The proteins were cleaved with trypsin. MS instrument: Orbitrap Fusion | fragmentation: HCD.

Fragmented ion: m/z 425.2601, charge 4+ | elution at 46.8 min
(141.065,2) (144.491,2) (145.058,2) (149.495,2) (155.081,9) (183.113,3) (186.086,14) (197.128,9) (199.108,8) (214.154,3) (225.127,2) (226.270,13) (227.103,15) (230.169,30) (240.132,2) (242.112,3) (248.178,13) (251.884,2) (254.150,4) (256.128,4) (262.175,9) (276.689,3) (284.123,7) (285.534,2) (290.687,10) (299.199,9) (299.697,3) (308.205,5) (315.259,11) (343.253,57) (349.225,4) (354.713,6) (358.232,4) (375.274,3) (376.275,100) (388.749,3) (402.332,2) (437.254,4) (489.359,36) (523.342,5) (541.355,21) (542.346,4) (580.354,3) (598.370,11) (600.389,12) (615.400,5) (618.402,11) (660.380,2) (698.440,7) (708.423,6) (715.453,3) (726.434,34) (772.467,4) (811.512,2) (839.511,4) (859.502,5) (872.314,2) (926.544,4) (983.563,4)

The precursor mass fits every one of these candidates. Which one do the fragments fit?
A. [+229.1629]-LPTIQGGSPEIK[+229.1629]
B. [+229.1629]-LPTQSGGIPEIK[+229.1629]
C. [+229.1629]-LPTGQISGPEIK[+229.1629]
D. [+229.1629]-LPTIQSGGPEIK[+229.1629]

C, i.e. [+229.1629]-LPTGQISGPEIK[+229.1629]. Matched fragment ions of the b and y series: 10 for A, 8 for B, 14 for C and 10 for D.

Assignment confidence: 0.99
Labelled peaks: GP internal (155.081) | GQ internal (186.086) | PT internal (199.108) | PE internal (227.103) | cleaved tag (230.169) | SGP internal (242.112) | PTG internal (256.128) | GPE internal (284.123) | a1 (315.259) | b1 (343.253) | y4-H2O^2 (349.225) | y4^2 (358.232) | y1 (376.275) | y2 (489.359) | b3-H2O (523.342) | b3 (541.355) | b4-H2O (580.354) | b4 (598.370) | y3-H2O (600.389) | y3 (618.402) | y4-NH3 (698.440) | b5-H2O (708.423) | y4 (715.453) | b5 (726.434) | y5 (772.467) | b6 (839.511) | y6 (859.502) | b7 (926.544) | b8 (983.563)